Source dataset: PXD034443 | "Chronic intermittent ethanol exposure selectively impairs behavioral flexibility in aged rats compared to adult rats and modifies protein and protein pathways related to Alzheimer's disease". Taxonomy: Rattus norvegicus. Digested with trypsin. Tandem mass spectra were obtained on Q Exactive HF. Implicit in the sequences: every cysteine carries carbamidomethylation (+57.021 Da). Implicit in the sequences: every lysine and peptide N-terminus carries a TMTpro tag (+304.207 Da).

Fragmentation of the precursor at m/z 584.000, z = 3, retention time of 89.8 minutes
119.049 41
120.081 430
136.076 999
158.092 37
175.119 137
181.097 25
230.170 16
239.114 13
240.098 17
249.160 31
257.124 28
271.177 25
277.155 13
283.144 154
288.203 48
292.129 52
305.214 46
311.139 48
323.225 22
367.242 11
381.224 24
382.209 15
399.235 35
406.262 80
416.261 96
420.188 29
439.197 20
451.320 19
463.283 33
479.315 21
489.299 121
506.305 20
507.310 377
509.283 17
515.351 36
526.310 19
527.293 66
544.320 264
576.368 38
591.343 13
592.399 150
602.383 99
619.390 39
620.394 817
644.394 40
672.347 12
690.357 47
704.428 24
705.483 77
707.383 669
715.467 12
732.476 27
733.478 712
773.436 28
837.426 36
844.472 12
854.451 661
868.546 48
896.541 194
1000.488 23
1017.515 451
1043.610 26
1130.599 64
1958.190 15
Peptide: TTLLYFYQQLR
Match probability: 0.99
Explained intensity: 93%; Bonds covered: 10 of 10; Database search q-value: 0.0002; Order not fixed by the main ion series: none
Explained peaks: {"Imm-F": 120.08, "Imm-Y": 136.08, "y1-NH3": 158.09, "y1": 175.12, "internal LY-CO": 249.16, "internal QQ": 257.12, "y2-NH3": 271.18, "internal LY": 277.16, "internal YF-CO": 283.14, "y2": 288.20, "internal YQ": 292.13, "tag ion": 305.21, "internal YF": 311.14, "y3-NH3": 399.24, "b1": 406.26, "y3": 416.26, "internal YQQ": 420.19, "internal FYQ": 439.20, "a2": 479.32, "b2-H2O": 489.30, "b2": 507.31, "y4-H2O": 526.31, "y4-NH3": 527.29, "y4": 544.32, "a3": 592.40, "b3-H2O": 602.38, "b3": 620.39, "y5-NH3": 690.36, "a4": 705.48, "y5": 707.38, "b4-H2O": 715.47, "b4": 733.48, "y6-NH3": 837.43, "y6": 854.45, "a5": 868.55, "b5": 896.54, "y7-NH3": 1000.49, "y7": 1017.52, "b6": 1043.61, "y8": 1130.60}